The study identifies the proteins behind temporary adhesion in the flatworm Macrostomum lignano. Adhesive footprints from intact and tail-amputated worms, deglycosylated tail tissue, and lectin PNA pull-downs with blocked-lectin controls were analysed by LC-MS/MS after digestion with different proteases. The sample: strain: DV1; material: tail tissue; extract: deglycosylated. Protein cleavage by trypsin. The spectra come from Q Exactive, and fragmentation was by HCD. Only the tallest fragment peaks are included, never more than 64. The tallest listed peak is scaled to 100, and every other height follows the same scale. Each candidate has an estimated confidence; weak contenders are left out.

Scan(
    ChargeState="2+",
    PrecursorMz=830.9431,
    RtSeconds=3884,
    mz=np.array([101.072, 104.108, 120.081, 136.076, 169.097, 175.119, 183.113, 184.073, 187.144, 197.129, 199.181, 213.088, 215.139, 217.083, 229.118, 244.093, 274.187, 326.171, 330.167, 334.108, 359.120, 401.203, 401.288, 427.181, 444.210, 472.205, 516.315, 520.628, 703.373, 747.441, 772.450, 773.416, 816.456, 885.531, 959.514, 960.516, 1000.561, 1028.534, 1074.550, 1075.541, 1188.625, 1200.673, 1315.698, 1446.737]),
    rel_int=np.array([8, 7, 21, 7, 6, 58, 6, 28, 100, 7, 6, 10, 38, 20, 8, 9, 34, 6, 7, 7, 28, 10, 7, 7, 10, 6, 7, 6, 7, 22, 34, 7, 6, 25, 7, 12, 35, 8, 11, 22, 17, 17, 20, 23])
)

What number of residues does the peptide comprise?
Its length is 14 residues.

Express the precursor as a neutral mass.
Multiplying (m/z − 1.00728) by 2 gives a neutral mass of 1659.872 Da.

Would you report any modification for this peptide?
No.

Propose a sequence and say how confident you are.
TIMDSLDLGWQLLR (0.99)

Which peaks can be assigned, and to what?
ion	m/z
y1	175.119
y3	401.288
y6	772.450
y7	885.531
y8	1000.561
y10	1200.673
y11	1315.698
y12	1446.737
b2	215.139
b2-H2O	197.129
a2	187.144
internal LD	229.118
internal MDS	334.108
imm(Q)	101.072

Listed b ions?
b2.

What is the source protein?
Vacuolar proton pump subunit B (BOX15_Mlig034546g1, A0A267F2C3), residues 454 to 467 (other genes whose proteins hold it: 2).